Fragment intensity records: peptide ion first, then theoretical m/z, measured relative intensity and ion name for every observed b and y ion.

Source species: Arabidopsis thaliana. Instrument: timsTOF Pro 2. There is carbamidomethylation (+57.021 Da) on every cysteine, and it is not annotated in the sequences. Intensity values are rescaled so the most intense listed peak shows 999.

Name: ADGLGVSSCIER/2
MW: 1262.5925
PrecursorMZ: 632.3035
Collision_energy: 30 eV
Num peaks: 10
244.0928 271 b_3
414.1983 632 b_5
513.2667 502 b_6
577.2762 739 y_4
664.3083 734 y_5
687.3308 440 b_8
751.3403 999 y_6
850.4088 271 y_7
907.4302 536 y_8
1077.5358 243 y_10

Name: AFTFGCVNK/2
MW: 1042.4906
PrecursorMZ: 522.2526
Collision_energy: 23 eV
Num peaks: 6
320.1605 676 b_3
360.2242 447 y_3
520.2548 361 y_4
577.2762 999 y_5
724.3447 476 y_6
825.3923 899 y_7

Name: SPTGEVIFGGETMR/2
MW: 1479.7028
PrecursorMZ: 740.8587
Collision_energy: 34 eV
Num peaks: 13
343.1612 403 b_4
472.2038 632 b_5
571.2722 382 b_6
593.2712 280 y_5
650.2927 377 y_6
684.3563 433 b_7
797.3610 999 y_7
831.4247 275 b_8
910.4451 535 y_8
1009.5135 290 y_9
1074.5103 387 b_11
1175.5579 301 b_12
1195.5776 316 y_11

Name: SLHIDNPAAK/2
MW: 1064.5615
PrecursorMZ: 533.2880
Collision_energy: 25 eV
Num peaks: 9
386.2398 693 y_4
500.2827 829 y_5
566.2933 818 b_5
615.3097 545 y_6
680.3362 238 b_6
728.3937 829 y_7
848.4261 999 b_8
865.4526 556 y_8
919.4632 624 b_9

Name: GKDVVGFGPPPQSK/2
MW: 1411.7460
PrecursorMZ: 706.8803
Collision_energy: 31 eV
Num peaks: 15
301.1506 558 b_3
400.2191 999 b_4
499.2875 811 b_5
556.3090 463 y_5
653.3617 543 y_6
703.3774 326 b_7
710.3832 130 y_7
760.3988 362 b_8
857.4516 492 y_8
914.4730 652 y_9
1013.5414 478 y_10
1112.6099 188 y_11
1179.6157 355 b_12
1227.6368 630 y_12
1266.6477 72 b_13